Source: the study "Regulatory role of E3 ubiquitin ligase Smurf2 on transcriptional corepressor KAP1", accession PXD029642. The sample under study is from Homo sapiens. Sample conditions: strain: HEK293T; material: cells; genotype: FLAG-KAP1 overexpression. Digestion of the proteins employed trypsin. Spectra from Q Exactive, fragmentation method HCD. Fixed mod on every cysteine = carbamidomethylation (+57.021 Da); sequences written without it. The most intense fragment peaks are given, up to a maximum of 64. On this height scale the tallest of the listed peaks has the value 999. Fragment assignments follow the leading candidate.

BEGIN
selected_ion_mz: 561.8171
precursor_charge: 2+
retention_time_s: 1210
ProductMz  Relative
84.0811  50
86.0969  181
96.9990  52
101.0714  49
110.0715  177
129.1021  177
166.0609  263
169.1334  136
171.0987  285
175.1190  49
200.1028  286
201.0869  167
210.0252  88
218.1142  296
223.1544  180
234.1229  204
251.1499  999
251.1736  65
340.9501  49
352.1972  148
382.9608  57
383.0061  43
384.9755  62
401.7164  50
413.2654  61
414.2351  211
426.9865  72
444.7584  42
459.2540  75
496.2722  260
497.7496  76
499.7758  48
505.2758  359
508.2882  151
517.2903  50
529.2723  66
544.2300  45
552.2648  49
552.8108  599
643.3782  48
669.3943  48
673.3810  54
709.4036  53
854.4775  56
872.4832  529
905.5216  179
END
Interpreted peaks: y2 +QA (218.1142); y4 +PV (414.2351); y6 +KT (643.3782); y8 +TQ (872.4832); y9++ +H (505.2758); b2 +LH (251.1499); b3 +T (352.1972); b6 +QKT (709.4036); b8 +PV (905.5216); b9++ +Q (517.2903); y2-H2O (200.1028); y2-NH3 (201.0869); y8-H2O (854.4775); y9-H2O++ (496.2722); b9-H2O++ (508.2882); a2 (223.1544); prec-H2O++ (552.8108); TQKT internal (459.2540); K-NH3 immonium (84.0811); L/I immonium (86.0969); Q immonium (101.0714); H immonium (110.0715)
Proposed peptide: LHTQKTPVQA, probability 99%
Formula: C49H83N15O15
Intensity explained: 70%
Cleavages seen: 7 of 9
Stretches of unproven order: K5-T6, P7-V8